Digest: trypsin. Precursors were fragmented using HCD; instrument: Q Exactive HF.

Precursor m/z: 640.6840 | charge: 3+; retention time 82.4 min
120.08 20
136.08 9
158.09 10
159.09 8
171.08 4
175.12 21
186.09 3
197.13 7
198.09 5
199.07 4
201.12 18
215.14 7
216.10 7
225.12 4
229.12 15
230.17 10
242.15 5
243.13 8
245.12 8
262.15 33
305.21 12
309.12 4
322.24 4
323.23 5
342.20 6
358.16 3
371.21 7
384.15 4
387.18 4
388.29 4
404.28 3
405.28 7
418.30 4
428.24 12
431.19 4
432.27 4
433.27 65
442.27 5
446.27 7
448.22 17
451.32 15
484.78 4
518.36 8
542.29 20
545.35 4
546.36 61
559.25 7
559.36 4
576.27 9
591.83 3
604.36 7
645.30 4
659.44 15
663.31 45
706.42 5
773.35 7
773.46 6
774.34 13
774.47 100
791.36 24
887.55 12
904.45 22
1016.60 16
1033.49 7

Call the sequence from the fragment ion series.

The precursor, m/z 640.6840 with charge state 3+, has neutral mass 1919.030 Da.

y ladder (C-terminus first), start = water + proton (19.018):
y1 175.12: +156.10 = R
y2 262.15: +87.03 = S
y 448.22: +186.07 = a gap consistent with W, or A + D, or E + G
y 576.27: +128.05 = Q
y 663.31: +87.04 = S
y 791.36: +128.05 = Q
y 904.45: +113.09 = L/I
y 1033.49: +129.04 = E
From: last y ion; to: whole peptide (MH+); difference: 886.55 = a stretch that the mass alone does not identify

Here is the b series, read from the N-terminus and starting from a proton (1.007):
b1 433.27: +432.26 = Q with the terminal +304.21
b2 546.36: +113.09 = L/I
b3 659.44: +113.08 = L/I
b4 774.47: +115.03 = D
b5 887.55: +113.08 = L/I
b6 1016.60: +129.05 = E

Sequence with mass gaps: [TMTpro]-QLLDLELQSQ<186.07>SR. Mass does not tell L from I, so L stands for either.

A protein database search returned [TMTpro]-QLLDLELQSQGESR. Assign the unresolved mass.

GE accounts for the 186.07 gap (calc. 186.064).
Calculated mass 1919.028 Da; observed 1919.030 Da.

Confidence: high
Interpreted peaks: 175.12 is y1 +R | 262.15 is y2 +S | 448.22 is y4 +GE | 576.27 is y5 +Q | 663.31 is y6 +S | 791.36 is y7 +Q | 904.45 is y8 +L | 1033.49 is y9 +E | 433.27 is b1 +[TMTpro]-Q | 546.36 is b2 +L | 659.44 is b3 +L | 774.47 is b4 +D | 887.55 is b5 +L | 1016.60 is b6 +E | 158.09 is y1-NH3 | 245.12 is y2-NH3 | 431.19 is y4-NH3 | 216.10 is y4-NH3^2 | 559.25 is y5-NH3 | 645.30 is y6-H2O | 773.35 is y7-H2O | 774.34 is y7-NH3 | 387.18 is y7-H2O^2 | 405.28 is a1 | 518.36 is a2 | 186.09 is QG internal | 201.12 is LD-CO internal | 215.14 is LE-CO internal | 225.12 is LE-H2O internal | 229.12 is LD internal | 242.15 is LQ internal | 243.13 is LE internal | 342.20 is LLD internal | 358.16 is DLE internal | 305.21 is tag ion